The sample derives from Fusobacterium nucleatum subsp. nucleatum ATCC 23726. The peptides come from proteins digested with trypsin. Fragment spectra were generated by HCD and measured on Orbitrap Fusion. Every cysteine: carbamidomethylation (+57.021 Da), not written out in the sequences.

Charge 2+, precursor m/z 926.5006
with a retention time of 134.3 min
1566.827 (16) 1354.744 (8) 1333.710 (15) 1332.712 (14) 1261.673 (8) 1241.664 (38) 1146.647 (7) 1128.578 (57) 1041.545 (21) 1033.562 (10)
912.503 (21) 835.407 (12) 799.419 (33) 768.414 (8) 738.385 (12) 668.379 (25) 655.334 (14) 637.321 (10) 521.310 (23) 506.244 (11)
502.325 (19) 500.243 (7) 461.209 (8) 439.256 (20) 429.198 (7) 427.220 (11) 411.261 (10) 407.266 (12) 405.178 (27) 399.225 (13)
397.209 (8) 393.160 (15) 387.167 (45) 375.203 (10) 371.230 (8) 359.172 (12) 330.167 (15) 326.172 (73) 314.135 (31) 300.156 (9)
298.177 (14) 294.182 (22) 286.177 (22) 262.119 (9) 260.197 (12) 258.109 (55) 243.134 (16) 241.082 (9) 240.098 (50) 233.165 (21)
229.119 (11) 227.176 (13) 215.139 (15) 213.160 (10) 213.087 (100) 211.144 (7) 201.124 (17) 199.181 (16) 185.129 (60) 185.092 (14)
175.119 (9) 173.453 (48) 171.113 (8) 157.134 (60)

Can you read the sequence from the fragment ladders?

Converting the precursor at m/z 926.5006 (2+) to neutral mass gives 1850.987 Da.

With water plus a proton (19.018) as the starting point, the y ladder from the C-terminus reads:
y2 294.182: +275.164 = maybe F + K; order not shown
y3 407.266: +113.084 = L/I
y4 521.310: +114.044 = N
y5 668.379: +147.069 = F
y6 799.419: +131.040 = M
y7 912.503: +113.084 = L/I
y8 1041.545: +129.042 = E
y9 1128.578: +87.033 = S
y10 1241.664: +113.086 = L/I
y11 1354.744: +113.080 = L/I
y13 1566.827: +212.083 = maybe D + P; order not shown
Subtracting the last y ion from MH+: 285.17 = maybe V + W; order not shown

b series, read from the N-terminus, beginning at a proton (1.007):
b2 185.129: +184.122 = maybe A + L/I; order not shown
b3 286.177: +101.048 = T

The steps fix <184.122>T<212.083>LLSELMFNL<275.164>, where a mass stands for residues that they leave open. I and L are not distinguished.

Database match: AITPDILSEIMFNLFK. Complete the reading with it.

AI accounts for the 184.122 gap (calc. 184.121).
PD accounts for the 212.083 gap (calc. 212.080).
FK accounts for the 275.164 gap (calc. 275.163).
Peptide mass: 1850.985 Da (calculated).

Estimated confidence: confident, 99%
Matched peaks: 326.172 int. PDI; 157.134 a2; 185.129 b2; 1128.578 y9; 1241.664 y10; 799.419 y6; 314.135 int. TPD; 668.379 y5; 521.310 y4; 286.177 b3; 294.182 y2; 1041.545 y8; 912.503 y7; 439.256 int. PDIL; 1566.827 y13; 330.167 int. LSE; 393.160 int. MFN; 655.334 int. PDILSE; 407.266 y3; 427.220 int. ITPD; 506.244 int. IMFN; 375.203 int. FNL; 1354.744 y11; 461.209 int. SEIM
Likely interfering peptide: EQFIADLEAMTVLELK/2 at m/z 925.49, with 258.109 b2; 260.197 y2; 405.178 b3; 502.325 y4; 1033.562 y9; 1146.647 y10; 1261.673 y11; 1332.712 y12